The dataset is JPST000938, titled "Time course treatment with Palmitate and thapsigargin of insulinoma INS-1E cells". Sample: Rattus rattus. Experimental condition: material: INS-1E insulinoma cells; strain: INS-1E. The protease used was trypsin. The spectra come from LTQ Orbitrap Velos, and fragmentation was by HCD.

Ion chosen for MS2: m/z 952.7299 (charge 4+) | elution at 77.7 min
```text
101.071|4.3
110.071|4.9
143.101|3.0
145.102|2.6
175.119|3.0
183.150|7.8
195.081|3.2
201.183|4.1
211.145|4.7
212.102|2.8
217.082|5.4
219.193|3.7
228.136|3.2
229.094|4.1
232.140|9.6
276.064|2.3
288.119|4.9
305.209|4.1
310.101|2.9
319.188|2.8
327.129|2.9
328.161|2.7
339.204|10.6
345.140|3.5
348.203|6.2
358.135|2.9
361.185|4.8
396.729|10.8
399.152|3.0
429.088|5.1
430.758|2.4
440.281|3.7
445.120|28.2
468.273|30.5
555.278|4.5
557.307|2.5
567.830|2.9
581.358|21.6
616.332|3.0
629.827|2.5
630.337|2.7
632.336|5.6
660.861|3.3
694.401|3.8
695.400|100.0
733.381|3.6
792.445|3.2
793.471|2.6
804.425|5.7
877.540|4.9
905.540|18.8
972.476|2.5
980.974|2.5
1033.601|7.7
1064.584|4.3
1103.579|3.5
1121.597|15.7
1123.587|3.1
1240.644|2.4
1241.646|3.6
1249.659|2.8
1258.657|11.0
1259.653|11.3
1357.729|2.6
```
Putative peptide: [iTRAQ8plex]-YLNPLQTDAAENNVC[Carbamidomethyl]DINTVHGLFATGTIEGR
ID confidence: secure, 99%
Molecular formula: C157[13C]7H259N46[15N]O55S
Calculated monoisotopic mass: 3806.8841 Da
Error: +1.7 ppm
Bond coverage: 18 of 31
Protein match: Nucleolar protein 10 (Nol10, Q66H99)
Position in protein: 168-199
Observed mass: 3806.890 Da
Marked peaks: 101.071 = immonium Q | 110.071 = immonium H | 175.119 = y1 | 183.150 = PL-CO internal | 211.145 = PL internal | 212.102 = NP internal | 217.082 = TD internal | 228.136 = LN internal | 229.094 = NN internal | 232.140 = y2 | 276.064 = C[Carbamidomethyl]D internal | 288.119 = TDA internal | 305.209 = tag ion | 327.129 = QTD-H2O internal | 328.161 = NNV internal | 339.204 = PLQ internal | 345.140 = QTD internal | 358.135 = ENN internal | 361.185 = y3 | 440.281 = a1 | 468.273 = b1 | 555.278 = PLQTD internal | 557.307 = y5-H2O | 581.358 = b2 | 629.827 = y12++ | 630.337 = y12++ M+1 | 632.336 = y6 | 695.400 = b3 | 733.381 = y7 | 792.445 = b4 | 804.425 = y8 | 877.540 = a5 | 905.540 = b5 | 972.476 = y18-NH3++ | 980.974 = y18++ | 1033.601 = b6 | 1064.584 = y10 | 1103.579 = y11-H2O | 1121.597 = y11 | 1240.644 = y12-H2O | 1241.646 = y12-NH3 | 1249.659 = b8 | 1258.657 = y12 | 1259.653 = y12 M+1 | 1357.729 = y13